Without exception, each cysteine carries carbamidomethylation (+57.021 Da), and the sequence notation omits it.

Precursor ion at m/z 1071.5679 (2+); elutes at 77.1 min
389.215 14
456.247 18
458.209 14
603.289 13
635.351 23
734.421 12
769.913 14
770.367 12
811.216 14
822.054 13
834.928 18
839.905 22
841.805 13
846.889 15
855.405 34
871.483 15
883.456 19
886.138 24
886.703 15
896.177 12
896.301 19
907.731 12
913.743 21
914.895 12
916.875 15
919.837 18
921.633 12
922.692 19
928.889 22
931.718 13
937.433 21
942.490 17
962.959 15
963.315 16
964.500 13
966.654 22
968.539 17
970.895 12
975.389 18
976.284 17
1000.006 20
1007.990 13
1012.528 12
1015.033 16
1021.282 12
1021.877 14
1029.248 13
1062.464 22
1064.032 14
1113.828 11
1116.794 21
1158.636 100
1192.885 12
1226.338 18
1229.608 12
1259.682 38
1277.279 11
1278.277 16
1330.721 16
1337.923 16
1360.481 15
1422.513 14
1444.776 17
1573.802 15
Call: LQDVLENATPPVMVFVNQK
Chance of being right: 99%
Lower-ranked matches: n/a
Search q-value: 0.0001
Protein match: RNA helicase (TGME49_298020, S8GUE5)
Protein positions: 998-1016
Measured neutral mass: 2141.121 Da
Assignments:
389.215	y3
635.351	y5
734.421	y6
1158.636	y10
1259.682	y11
1330.721	y12
1444.776	y13
1573.802	y14
1015.033	y18(2+)
456.247	b4
883.456	b8
942.490	y17-17(2+)

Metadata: The sample originates from Toxoplasma gondii ME49. Sample details: extract: streptavidin enrichment of biotinylated proteins, in-gel tryptic digest. Peptides were produced with trypsin as the protease.